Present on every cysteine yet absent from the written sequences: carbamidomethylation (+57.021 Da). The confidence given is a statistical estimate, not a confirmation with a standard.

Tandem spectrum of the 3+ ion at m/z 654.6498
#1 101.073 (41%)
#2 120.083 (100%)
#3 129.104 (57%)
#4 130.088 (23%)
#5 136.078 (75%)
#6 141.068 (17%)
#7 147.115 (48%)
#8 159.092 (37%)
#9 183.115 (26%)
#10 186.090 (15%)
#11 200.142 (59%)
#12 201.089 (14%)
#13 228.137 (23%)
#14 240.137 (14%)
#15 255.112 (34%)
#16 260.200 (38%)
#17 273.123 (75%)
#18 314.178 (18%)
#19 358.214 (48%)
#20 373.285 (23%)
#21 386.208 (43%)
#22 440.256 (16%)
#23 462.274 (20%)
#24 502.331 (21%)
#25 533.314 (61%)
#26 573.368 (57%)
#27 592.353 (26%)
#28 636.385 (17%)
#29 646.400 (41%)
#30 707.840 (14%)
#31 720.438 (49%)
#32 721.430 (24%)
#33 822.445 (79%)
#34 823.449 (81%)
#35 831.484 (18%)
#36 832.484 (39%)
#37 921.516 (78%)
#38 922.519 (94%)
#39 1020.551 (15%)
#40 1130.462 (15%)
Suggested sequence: NHDDSFTGQQWIASSLR (prob. 90%)
Precursor error: +12.6 ppm | Share of listed intensity explained: 25% | Bonds covered: 4 of 16 | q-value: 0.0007 | Source protein: Deoxyguanosinetriphosphate triphosphohydrolase (RAK27_15375, A0AAW9K611)
Assigned peaks: 101.07 [imm(Q)], 120.08 [imm(F)], 159.09 [imm(W)], 358.21 [y(3)-NH3+], 462.27 [y(4)+], 533.31 [y(5)+], 646.40 [y(6)+], 832.48 [y(7)+], 1130.46 [b(10)+]
Probable co-eluting peptide: GTNIVTEGFQLK, 2+, precursor 653.86. Ions: 147.12 [y(1)+], 260.20 [y(2)+], 273.12 [b(3)+], 386.21 [b(4)+], 592.35 [y(5)+], 822.45 [y(7)+], 921.52 [y(8)+]

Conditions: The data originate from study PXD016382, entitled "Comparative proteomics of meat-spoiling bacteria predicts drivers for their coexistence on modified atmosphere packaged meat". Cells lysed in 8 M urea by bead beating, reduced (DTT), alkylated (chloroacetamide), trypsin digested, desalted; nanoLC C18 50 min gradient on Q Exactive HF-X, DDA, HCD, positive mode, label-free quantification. Experimental condition: material: bacterial cells; medium: meat simulation medium; time: exponential growth phase. Enzyme used for proteolysis: trypsin. The measurements used Q Exactive HF-X as the mass spectrometer and HCD for fragmentation.